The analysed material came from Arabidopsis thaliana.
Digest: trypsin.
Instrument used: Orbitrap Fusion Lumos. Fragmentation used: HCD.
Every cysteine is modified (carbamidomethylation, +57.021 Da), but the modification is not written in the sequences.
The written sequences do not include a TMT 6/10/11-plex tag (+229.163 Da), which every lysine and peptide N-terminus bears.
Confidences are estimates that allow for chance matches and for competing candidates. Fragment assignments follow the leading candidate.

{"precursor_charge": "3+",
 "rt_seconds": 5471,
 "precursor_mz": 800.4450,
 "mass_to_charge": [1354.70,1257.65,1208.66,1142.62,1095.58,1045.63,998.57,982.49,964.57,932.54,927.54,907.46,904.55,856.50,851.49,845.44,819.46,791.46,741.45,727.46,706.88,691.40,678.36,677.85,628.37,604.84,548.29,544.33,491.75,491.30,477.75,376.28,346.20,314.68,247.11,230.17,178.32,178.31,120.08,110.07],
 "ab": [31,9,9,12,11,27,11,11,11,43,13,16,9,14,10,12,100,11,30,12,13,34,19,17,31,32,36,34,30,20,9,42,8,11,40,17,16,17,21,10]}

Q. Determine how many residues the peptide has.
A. 18 residues.

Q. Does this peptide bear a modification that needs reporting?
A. Yes. Mods: deamidation on N10.

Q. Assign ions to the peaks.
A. 376.28: y1 +K, 491.30: y2 +D, 628.37: y3 +H, 314.68: y3²⁺, 741.45: y4 +L, 1142.62: y8, 1257.65: y9 +N(deam), 1354.70: y10 +P, 677.85: y10²⁺, 544.33: b4, 691.40: b5 +F, 819.46: b6 +Q, 932.54: b7 +I, 1045.63: b8 +L, 791.46: a6, 904.55: a7, 110.07: immonium H, 120.08: immonium F, 230.17: tag ion

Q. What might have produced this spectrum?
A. GVTGFQILPN(deam)GNMVLHDK [near certain, 98%]

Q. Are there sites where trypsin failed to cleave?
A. No missed cleavages.

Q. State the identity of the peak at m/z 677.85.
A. m/z 677.85 represents y10²⁺, namely the last 10 residues (PNGNMVLHDK), charge 2+.

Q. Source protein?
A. EP1-like glycoprotein 1 (At1g78820, Q9ZVA1), residues 136 to 153; number of other genes with the same peptide: 3.